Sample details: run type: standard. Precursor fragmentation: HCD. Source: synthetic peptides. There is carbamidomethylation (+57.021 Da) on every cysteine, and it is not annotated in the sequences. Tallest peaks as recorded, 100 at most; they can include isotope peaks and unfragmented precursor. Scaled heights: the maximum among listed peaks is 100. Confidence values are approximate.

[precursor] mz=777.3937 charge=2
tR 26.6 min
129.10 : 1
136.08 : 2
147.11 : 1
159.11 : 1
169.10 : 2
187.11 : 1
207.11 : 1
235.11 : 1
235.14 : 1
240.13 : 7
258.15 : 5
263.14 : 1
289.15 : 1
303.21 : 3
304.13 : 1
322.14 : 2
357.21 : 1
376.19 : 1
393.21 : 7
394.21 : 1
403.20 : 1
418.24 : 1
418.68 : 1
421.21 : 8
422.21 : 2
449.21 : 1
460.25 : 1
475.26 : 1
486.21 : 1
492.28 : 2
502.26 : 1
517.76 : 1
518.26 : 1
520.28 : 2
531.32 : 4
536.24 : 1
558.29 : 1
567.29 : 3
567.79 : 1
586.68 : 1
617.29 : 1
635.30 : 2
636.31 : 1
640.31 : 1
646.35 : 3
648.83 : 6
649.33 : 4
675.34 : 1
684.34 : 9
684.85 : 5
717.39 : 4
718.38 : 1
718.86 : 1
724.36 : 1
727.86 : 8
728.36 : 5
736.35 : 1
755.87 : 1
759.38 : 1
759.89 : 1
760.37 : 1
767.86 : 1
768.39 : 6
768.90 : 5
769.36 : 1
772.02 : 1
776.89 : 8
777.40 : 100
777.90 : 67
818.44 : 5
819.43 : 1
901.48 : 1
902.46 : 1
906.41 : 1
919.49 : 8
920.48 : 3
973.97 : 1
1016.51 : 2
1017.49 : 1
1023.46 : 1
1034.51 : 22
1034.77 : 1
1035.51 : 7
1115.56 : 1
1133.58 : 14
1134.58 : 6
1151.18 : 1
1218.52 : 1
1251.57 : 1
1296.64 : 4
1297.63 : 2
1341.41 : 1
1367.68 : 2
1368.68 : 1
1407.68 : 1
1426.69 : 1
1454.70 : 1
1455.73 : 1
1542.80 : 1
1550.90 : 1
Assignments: y1 147.11 | y2 303.21 | y3 418.24 | y4 531.32 | y5 646.35 | y6 717.39 | y7 818.44 | y8 919.49 | y8^2 460.25 | y9 1034.51 | y9^2 517.76 | y10 1133.58 | y10^2 567.29 | y11 1296.64 | y11^2 648.83 | y12 1367.68 | y12^2 684.34 | y13 1454.70 | y13^2 727.86 | b2 187.11 | b3 258.15 | b4 421.21 | b5 520.28 | b6 635.30 | b7 736.35 | b10 1023.46 | b12 1251.57 | b13 1407.68 | y1-H2O 129.10 | y8-H2O 901.48 | y8-NH3 902.46 | y9-H2O 1016.51 | y9-NH3 1017.49 | y10-H2O 1115.56 | y10-H2O^2 558.29 | y11-NH3^2 640.31 | y12-H2O^2 675.34 | y13-H2O^2 718.86 | b2-H2O 169.10 | b3-H2O 240.13 | b4-H2O 403.20 | b5-H2O 502.26 | b6-H2O 617.29 | a2 159.11 | a4 393.21 | a5 492.28 | precursor-H2O^2 768.39 | precursor^2 777.40 | int(AY-CO) 207.11 | int(AY) 235.11 | int(YV-CO) 235.14 | int(YV) 263.14 | int(SAY-H2O) 304.13 | int(SAY) 322.14 | immonium Y 136.08 | b4 isotope 422.21 | y9^2 isotope 518.26 | y10^2 isotope 567.79 | b6 isotope 636.31 | y11^2 isotope 649.33 | y12^2 isotope 684.85 | y13^2 isotope 728.36 | precursor-H2O^2 isotope 768.90 | precursor^2 isotope 777.90 | y9 isotope 1035.51 | y10 isotope 1134.58 | y12 isotope 1368.68
Hits:
#1 VSAYVDTTADLDRK (99%)
Calculated monoisotopic mass: 1552.7733 Da
Mass error: -0.3 ppm
Residues whose order the peaks leave open: none